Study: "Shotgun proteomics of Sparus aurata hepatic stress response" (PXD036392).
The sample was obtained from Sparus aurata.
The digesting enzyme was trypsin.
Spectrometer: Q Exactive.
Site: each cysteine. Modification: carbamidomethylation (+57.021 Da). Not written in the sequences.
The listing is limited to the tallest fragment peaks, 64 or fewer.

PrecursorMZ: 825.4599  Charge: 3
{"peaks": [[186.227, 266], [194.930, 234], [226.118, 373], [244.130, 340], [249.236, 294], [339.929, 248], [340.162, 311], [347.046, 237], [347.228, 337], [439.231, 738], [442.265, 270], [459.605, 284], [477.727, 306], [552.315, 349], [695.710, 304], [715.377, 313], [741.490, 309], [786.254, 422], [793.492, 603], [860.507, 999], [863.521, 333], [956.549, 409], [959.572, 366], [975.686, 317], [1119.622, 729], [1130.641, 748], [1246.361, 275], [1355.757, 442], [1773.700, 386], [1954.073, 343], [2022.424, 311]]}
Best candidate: KLPNQVIYYPQGNVAELSITVK (probable, 90%)
Monoisotopic mass: 2473.3581 Da
Explained intensity: 52%
Organism: Sparus aurata
Residues the ladder does not order: K1-I7, P10-Q11, G12-N13, A15-I19, T20-K22
Annotated peaks: 347.228: y3; 860.507: y8; 959.572: y9; 1130.641: y11; 1355.757: y13; 793.492: b7; 956.549: b8; 1119.622: b9; 340.162: PNQ internal; 439.231: PNQV internal; 552.315: PNQVI internal; 715.377: PNQVIY internal